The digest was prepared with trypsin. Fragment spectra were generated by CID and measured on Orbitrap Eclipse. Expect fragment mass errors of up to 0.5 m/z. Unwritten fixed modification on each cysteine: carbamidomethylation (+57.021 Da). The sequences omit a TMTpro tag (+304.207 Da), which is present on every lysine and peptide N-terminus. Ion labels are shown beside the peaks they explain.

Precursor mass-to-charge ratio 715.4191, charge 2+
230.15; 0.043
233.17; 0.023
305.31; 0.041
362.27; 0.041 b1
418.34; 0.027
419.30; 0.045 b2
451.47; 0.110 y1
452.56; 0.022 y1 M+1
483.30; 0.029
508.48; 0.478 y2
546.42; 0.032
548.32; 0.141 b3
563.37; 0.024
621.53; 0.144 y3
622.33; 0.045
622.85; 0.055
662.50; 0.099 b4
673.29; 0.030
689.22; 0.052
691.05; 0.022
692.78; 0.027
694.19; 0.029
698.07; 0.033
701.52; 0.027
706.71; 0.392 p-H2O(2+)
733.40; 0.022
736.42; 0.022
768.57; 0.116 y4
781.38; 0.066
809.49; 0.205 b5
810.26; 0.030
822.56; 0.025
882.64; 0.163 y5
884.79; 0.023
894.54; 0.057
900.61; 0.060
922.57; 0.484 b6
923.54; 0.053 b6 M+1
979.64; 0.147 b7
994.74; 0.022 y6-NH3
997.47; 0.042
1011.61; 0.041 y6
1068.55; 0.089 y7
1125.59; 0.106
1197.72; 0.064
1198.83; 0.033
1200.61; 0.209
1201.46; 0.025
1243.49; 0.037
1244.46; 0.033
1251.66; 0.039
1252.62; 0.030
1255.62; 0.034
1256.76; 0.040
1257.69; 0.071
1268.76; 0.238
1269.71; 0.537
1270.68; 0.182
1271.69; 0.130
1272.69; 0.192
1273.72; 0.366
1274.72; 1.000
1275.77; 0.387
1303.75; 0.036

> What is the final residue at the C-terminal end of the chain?
Lysine, symbol K.

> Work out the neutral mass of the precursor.
With 1.00728 as the proton mass, (m/z − 1.00728) × 2 = 1428.824 Da.

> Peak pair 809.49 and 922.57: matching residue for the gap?
The residue mass of leucine or isoleucine (L/I) is 113.08, which matches the gap of 113.08.

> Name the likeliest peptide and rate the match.
GGENFIGK [0.99]

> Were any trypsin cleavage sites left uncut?
It has none.

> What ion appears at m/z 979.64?
Ion b7 is the peak at m/z 979.64: the first 7 residues (GGENFIG), charge 1+.

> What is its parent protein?
Tubby-related protein 1 (Tulp1, Q9Z273), residues 363 to 370.

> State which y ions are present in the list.
y1, y2, y3, y4, y5, y6 and y7.